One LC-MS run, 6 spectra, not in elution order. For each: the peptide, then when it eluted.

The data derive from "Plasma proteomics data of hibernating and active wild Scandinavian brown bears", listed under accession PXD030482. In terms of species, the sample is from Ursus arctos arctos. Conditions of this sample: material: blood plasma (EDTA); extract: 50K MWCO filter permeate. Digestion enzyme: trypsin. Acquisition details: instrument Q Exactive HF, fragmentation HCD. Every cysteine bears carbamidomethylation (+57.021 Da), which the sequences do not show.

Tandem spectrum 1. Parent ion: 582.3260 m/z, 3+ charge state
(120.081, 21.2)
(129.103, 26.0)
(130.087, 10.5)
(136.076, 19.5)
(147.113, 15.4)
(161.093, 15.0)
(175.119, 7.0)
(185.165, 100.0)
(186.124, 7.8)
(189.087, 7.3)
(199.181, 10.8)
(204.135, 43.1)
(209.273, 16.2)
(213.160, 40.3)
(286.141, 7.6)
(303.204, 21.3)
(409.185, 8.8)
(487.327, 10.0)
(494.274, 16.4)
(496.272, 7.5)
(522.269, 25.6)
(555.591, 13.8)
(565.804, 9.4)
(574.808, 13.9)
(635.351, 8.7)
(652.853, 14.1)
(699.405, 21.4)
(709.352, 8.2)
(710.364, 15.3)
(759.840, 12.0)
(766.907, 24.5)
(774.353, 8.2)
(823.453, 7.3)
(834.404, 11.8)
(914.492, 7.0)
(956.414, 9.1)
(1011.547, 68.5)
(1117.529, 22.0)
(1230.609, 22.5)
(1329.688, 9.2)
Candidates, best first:
* VLLDGVHPSQPDALVGK (prob. 0.99)
Explained peaks: y1 +K = 147.113 | y2 +G = 204.135 | y3 +V = 303.204 | y5 +AL = 487.327 | y7 +PD = 699.405 | y9 +SQ = 914.492 | y10 +P = 1011.547 | y11^2 +H = 574.808 | y13^2 +GV = 652.853 | y14^2 +D = 710.364 | y15^2 +L = 766.907 | y16^2 +L = 823.453 | b2 +VL = 213.160 | b13 = 1329.688 | y1-H2O = 129.103 | y1-NH3 = 130.087 | y2-H2O = 186.124 | y11-H2O^2 = 565.804 | a2 = 185.165 | internal LDG = 286.141 | internal DGVH = 409.185
Eluted at 27.5 min

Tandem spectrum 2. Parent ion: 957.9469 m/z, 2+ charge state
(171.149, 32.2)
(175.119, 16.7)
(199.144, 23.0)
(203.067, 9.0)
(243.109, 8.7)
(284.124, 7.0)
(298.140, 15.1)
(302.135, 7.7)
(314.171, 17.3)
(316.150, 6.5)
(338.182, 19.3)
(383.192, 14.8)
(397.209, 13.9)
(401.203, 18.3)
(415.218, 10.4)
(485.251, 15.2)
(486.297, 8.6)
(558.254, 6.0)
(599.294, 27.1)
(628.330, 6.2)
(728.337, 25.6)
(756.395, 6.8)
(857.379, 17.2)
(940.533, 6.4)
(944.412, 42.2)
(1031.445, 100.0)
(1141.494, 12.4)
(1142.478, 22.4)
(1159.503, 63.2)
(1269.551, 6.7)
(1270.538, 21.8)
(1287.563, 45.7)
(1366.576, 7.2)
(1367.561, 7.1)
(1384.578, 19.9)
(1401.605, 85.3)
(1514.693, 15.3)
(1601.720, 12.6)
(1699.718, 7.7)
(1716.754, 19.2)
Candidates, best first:
* VVDSLNQQSSEENFYR (prob. 0.99)
Explained peaks: y1 +R = 175.119 | y2 +Y = 338.182 | y3 +F = 485.251 | y4 +N = 599.294 | y5 +E = 728.337 | y6 +E = 857.379 | y7 +S = 944.412 | y8 +S = 1031.445 | y9 +Q = 1159.503 | y10 +Q = 1287.563 | y11 +N = 1401.605 | y12 +L = 1514.693 | y13 +S = 1601.720 | y14 +D = 1716.754 | b2 +VV = 199.144 | b3 +D = 314.171 | b4 +S = 401.203 | b6 +LN = 628.330 | b7 +Q = 756.395 | y9-H2O = 1141.494 | y9-NH3 = 1142.478 | y10-H2O = 1269.551 | y10-NH3 = 1270.538 | y11-NH3 = 1384.578 | y14-NH3 = 1699.718 | b4-H2O = 383.192 | a2 = 171.149 | internal DS = 203.067 | internal NQ = 243.109 | internal VDS-H2O = 284.124 | internal DSL-H2O = 298.140 | internal VDS = 302.135 | internal DSL = 316.150 | internal VDSL = 415.218
Eluted at 26.0 min

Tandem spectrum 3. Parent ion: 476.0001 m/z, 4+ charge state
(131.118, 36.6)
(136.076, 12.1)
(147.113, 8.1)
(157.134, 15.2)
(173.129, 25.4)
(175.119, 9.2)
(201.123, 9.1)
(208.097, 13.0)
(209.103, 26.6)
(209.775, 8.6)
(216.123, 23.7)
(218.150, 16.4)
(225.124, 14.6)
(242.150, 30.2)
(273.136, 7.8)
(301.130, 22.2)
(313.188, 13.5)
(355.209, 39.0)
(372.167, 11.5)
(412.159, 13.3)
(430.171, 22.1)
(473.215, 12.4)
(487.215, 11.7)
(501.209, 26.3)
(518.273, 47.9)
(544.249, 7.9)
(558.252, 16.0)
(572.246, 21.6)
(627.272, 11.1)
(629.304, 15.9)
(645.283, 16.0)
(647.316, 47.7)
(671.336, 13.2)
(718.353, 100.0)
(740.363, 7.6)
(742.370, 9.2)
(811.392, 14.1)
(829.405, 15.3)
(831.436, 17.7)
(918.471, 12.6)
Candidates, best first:
* LQALKEDGGASLAEYHAK (prob. 0.99)
Explained peaks: y1 +K = 147.113 | y2 +A = 218.150 | y3 +H = 355.209 | y4 +Y = 518.273 | y5 +E = 647.316 | y6 +A = 718.353 | y7 +L = 831.436 | y8 +S = 918.471 | b2 +LQ = 242.150 | b3 +A = 313.188 | y2-NH3 = 201.123 | y5-H2O = 629.304 | b2-NH3 = 225.124 | internal HA = 209.103 | internal YH-CO = 273.136 | internal YH = 301.130 | internal YHA = 372.167 | internal EYH-H2O = 412.159 | internal EYH = 430.171 | internal AEYH = 501.209 | imm Y = 136.076
Eluted at 24.7 min

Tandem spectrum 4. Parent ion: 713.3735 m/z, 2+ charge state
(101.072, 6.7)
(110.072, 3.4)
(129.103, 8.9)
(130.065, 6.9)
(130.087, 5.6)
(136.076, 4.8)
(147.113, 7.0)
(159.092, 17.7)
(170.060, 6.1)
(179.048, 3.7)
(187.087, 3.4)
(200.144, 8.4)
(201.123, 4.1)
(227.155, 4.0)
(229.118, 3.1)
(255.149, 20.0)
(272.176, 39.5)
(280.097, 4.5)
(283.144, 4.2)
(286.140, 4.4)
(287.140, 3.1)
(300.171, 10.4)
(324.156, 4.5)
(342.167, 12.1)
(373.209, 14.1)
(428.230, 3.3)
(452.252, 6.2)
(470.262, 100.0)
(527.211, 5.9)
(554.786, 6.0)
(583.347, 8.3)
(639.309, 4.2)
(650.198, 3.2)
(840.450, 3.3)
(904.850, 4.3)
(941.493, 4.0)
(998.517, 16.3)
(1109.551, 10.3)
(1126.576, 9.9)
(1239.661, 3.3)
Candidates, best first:
* WLQGTQELPPEK (prob. 0.99)
Explained peaks: y1 +K = 147.113 | y3 +PE = 373.209 | y4 +P = 470.262 | y5 +L = 583.347 | y7 +QE = 840.450 | y8 +T = 941.493 | y9 +G = 998.517 | y10 +Q = 1126.576 | y11 +L = 1239.661 | b2 +WL = 300.171 | b3 +Q = 428.230 | y1-H2O = 129.103 | y1-NH3 = 130.087 | y4-H2O = 452.252 | y10-NH3 = 1109.551 | y10-H2O^2 = 554.786 | a2 = 272.176 | internal PPE = 324.156 | imm Q = 101.072 | imm W = 159.092
Eluted at 26.0 min

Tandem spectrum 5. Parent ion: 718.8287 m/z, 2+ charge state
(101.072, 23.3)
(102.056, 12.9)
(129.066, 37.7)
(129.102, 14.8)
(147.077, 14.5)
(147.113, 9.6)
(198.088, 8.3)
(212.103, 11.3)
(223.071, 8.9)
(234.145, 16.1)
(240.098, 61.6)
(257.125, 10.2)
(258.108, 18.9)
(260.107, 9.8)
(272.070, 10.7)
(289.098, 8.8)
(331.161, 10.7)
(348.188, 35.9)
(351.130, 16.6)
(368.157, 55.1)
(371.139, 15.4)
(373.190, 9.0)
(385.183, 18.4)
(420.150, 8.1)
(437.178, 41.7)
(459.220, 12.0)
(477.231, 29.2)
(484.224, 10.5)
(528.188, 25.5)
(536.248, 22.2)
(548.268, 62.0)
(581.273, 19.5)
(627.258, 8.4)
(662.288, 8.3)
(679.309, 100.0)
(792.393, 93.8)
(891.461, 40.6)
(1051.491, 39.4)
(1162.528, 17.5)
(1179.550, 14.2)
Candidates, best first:
* EQQCVIMAENSK (prob. 0.99)
Explained peaks: y1 +K = 147.113 | y2 +S = 234.145 | y3 +N = 348.188 | y4 +E = 477.231 | y5 +A = 548.268 | y6 +M = 679.309 | y7 +I = 792.393 | y8 +V = 891.461 | y9 +C = 1051.491 | y10 +Q = 1179.550 | b2 +EQ = 258.108 | y1-H2O = 129.102 | y3-NH3 = 331.161 | y4-H2O = 459.220 | y6-NH3 = 662.288 | y10-NH3 = 1162.528 | y10-H2O^2 = 581.273 | b2-H2O = 240.098 | b3-H2O = 368.157 | b4-H2O = 528.188 | b5-H2O = 627.258 | a1 = 102.056 | internal QQ = 257.125 | internal CV = 260.107 | internal QC = 289.098 | internal CVI = 373.190 | imm Q = 101.072
Eluted at 21.0 min

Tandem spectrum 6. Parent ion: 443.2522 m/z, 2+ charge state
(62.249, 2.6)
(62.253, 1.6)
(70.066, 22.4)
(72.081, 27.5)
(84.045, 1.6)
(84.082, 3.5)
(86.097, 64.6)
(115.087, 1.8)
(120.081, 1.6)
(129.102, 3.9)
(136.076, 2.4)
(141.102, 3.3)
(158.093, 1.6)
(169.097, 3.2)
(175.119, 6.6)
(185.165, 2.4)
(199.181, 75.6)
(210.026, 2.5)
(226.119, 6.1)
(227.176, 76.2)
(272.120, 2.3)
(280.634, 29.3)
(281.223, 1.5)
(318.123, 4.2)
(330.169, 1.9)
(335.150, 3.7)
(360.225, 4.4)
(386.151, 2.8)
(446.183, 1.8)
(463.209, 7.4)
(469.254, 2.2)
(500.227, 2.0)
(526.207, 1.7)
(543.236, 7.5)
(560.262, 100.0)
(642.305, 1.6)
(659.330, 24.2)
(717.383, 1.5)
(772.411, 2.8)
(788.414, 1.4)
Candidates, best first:
* LLVPQCR (prob. 0.99)
Explained peaks: y1 +R = 175.119 | y2 +C = 335.150 | y3 +Q = 463.209 | y4 +P = 560.262 | y4^2 = 280.634 | y5 +V = 659.330 | y5^2 = 330.169 | y6 +L = 772.411 | b2 +LL = 227.176 | y1-NH3 = 158.093 | y2-NH3 = 318.123 | y3-NH3 = 446.183 | y4-NH3 = 543.236 | y4-NH3^2 = 272.120 | y5-NH3 = 642.305 | a2 = 199.181 | internal PQ = 226.119 | internal PQC = 386.151 | imm P = 70.066 | imm V = 72.081 | imm Q-NH3 = 84.045 | imm L/I = 86.097
Eluted at 22.0 min